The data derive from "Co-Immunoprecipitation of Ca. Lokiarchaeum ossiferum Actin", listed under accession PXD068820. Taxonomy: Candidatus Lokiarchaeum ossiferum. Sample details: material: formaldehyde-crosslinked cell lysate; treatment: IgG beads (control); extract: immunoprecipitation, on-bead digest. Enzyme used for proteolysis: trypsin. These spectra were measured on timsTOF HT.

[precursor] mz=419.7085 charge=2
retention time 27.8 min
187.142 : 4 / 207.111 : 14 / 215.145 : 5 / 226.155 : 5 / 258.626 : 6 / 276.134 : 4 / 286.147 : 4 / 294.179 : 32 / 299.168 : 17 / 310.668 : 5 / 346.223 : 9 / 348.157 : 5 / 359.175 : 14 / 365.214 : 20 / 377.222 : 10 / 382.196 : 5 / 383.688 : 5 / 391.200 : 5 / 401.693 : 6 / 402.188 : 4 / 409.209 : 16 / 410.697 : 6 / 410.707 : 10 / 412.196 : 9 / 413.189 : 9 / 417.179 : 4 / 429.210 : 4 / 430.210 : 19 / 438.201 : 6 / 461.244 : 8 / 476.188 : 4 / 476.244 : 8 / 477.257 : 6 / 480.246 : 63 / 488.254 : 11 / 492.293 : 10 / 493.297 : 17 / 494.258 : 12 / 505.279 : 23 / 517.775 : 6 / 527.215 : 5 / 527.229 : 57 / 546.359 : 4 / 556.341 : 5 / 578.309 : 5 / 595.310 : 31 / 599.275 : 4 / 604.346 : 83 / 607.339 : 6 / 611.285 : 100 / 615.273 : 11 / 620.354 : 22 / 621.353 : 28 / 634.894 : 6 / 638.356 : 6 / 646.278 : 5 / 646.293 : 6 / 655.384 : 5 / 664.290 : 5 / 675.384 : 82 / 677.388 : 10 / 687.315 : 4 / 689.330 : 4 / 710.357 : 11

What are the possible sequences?
1. QVMADFK (confidence 0.95)

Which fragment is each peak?
294.179 y2
359.175 b3
391.200 y3-H2O
409.209 y3
410.707 prec-H2O++
413.189 b4-NH3
417.179 internal VMAD
430.210 b4
480.246 y4
527.229 b5-H2O
611.285 y5
710.357 y6

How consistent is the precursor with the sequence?
Calculated m/z 419.7100 implies an error of -3.6 ppm.

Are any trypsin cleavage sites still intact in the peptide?
No, none.